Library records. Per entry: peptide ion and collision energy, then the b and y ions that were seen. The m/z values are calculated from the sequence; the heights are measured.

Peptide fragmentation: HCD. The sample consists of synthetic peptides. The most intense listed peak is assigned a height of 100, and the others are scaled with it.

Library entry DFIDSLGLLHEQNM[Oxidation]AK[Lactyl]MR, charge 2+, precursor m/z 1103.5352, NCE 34
175.119; 87 y1 / 263.103; 100 b2 / 376.187; 38 b3 / 491.214; 29 b4 / 578.246; 29 b5 / 616.779; 17 y9 2+
673.321; 24 y10 2+ / 748.351; 46 b7 / 758.374; 29 y12 2+ / 858.432; 19 y14 2+ / 861.435; 28 b8 / 966.450; 23 y7
1095.492; 51 y8 / 1111.578; 16 b10 / 1232.551; 43 y9 / 1345.635; 28 y10

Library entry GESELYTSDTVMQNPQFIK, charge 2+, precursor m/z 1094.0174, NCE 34
147.113; 29 y1 / 187.071; 34 b2 / 403.146; 15 b4 / 407.265; 15 y3 / 516.230; 17 b5 / 632.377; 100 y5
746.420; 38 y6 / 874.478; 19 y7 / 1005.519; 41 y8 / 1104.587; 15 y9 / 1205.635; 18 y10 / 1407.694; 26 y12
1508.741; 49 y13

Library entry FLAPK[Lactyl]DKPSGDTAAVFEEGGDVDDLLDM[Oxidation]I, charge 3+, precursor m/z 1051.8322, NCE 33
261.160; 100 b2 / 279.137; 64 y2 / 332.197; 38 b3 / 394.164; 49 y3 / 507.248; 9 y4 / 665.338; 12 b12 2+
700.856; 21 b13 2+ / 736.375; 29 b14 2+ / 785.909; 11 b15 2+ / 872.488; 10 b7 / 1228.621; 14 b11 / 1400.706; 11 b13
1471.743; 27 b14 / 1570.811; 19 b15

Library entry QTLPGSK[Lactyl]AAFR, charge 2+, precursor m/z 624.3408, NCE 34
175.119; 12 y1 / 230.114; 16 b2 / 322.187; 2 y2 / 343.198; 5 b3 / 393.224; 3 y3 / 453.246; 41 y8 2+
464.262; 5 y4 / 497.272; 1 b5 / 509.788; 2 y9 2+ / 584.304; 2 b6 / 664.378; 3 y5 / 751.410; 5 y6
808.431; 15 y7 / 905.484; 100 y8 / 1018.568; 15 y9 / 1119.616; 2 y10